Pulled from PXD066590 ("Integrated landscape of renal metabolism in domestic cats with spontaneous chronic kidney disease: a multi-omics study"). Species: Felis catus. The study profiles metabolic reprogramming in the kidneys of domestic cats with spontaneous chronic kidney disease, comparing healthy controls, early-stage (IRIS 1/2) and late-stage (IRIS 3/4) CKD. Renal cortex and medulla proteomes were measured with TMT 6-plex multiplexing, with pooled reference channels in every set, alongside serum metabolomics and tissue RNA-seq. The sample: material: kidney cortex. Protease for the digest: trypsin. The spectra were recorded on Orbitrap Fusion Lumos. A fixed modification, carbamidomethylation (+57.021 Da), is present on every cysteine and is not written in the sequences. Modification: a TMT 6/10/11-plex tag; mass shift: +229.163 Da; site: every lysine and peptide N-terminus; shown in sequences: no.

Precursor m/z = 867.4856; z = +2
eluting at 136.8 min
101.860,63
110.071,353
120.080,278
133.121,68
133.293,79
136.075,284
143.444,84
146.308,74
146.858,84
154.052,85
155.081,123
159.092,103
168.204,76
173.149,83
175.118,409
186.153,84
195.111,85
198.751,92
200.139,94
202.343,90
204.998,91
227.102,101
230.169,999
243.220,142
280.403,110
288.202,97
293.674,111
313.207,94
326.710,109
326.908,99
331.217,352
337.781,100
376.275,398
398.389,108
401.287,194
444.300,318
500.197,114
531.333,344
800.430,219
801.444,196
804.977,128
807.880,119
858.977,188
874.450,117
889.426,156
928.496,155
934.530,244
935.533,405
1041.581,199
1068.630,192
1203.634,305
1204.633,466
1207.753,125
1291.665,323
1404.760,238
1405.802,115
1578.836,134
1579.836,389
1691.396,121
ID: TLSPGDQLYEIIR (prob. 0.99)
Modifications: only the fixed ones
Theoretical neutral mass: 1732.9562 Da
Precursor error: +0.2 ppm
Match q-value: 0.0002
Protein match: Peptidoglycan-recognition protein (PGLYRP1, A0ABI8A6V3)
Protein positions: 177-189
Species: Felis catus
Residues whose order the peaks leave open: P4-D6
Marked peaks: Imm-Y at 136.075, y1 at 175.118, intact tag at 230.169, y2 at 288.202, b1 at 331.217, y3 at 401.287, b2 at 444.300, b3 at 531.333, b6 at 800.430, prec-NH3++ at 858.977, b7 at 928.496, y7 at 934.530, b8 at 1041.581, y10 at 1203.634, b9 at 1204.633